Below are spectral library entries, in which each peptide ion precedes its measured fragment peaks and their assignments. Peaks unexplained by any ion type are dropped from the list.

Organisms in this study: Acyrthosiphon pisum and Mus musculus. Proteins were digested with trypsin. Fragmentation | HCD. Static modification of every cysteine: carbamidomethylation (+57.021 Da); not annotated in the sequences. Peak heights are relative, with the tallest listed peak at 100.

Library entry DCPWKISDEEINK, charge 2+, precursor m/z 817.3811
129.102 <100> = y1-H2O;
130.086 <25> = y1-NH3;
147.113 <34> = y1;
244.129 <23> = y2-NH3;
248.070 <19> = a2;
256.145 <76> = int PW-CO;
261.156 <89> = y2;
276.065 <68> = b2;
284.139 <72> = int PW;
374.240 <21> = y3;
412.235 <48> = int PWK;
461.151 <24> = int SDEE;
559.197 <18> = b4;
632.324 <19> = y5;
679.851 <23> = y11 2+;
800.376 <25> = b6;
834.384 <57> = y7;
947.468 <72> = y8;
1075.563 <62> = y9;
1260.521 <20> = b10;
1261.641 <23> = y10;
1358.696 <26> = y11
How sure: 0.99

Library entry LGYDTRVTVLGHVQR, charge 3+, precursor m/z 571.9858
110.071 <64> = imm H;
136.076 <57> = imm Y;
143.118 <13> = a2;
171.113 <16> = b2;
175.119 <41> = y1;
195.088 <11> = int GH;
270.156 <16> = y4 2+;
303.178 <13> = y2;
402.246 <25> = y3;
539.305 <13> = y4;
596.326 <55> = y5;
633.375 <84> = y11 2+;
633.877 <100> = y11 2+ 13C;
690.889 <14> = y12 2+;
691.391 <21> = y12 2+ 13C;
709.410 <35> = y6;
772.421 <14> = y13 2+;
792.423 <10> = y14-NH3 2+;
800.931 <73> = y14 2+;
808.482 <9> = y7;
906.468 <11> = b8;
909.526 <18> = y8;
977.542 <12> = a9;
978.545 <13> = a9 13C;
1005.536 <17> = b9;
1008.596 <14> = y9
How sure: 0.99